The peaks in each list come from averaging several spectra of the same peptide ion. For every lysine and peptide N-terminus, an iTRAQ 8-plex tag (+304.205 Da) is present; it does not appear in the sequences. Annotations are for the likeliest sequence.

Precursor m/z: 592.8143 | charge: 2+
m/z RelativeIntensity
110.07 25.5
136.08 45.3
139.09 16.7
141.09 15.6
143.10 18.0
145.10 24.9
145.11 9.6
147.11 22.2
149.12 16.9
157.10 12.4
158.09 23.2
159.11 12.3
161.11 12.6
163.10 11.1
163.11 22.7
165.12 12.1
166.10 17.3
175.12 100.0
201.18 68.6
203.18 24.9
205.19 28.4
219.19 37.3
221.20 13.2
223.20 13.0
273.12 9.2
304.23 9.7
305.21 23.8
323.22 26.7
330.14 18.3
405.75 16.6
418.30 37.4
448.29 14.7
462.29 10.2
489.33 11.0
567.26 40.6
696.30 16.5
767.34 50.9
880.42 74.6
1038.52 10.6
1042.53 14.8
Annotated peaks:
175.12 y1 +R
567.26 y5
696.30 y6 +E
767.34 y7 +A
418.30 b1 +I
489.33 b2 +A
158.09 y1-NH3
273.12 y2-NH3
330.14 y3-NH3
136.08 Imm-Y
305.21 intact tag
Plausible peptides:
1. IAEGYGDR: 0.99
PTMs: only the fixed ones | Formula: C44[13C]7H81N14[15N]O17 | Calculated monoisotopic mass: 1183.6140 Da | Intensity explained: 38% | Taxon: Escherichia coli | Order taken from the database: G4-D7

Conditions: The biological material was derived from Escherichia coli. The fragmentation method was HCD.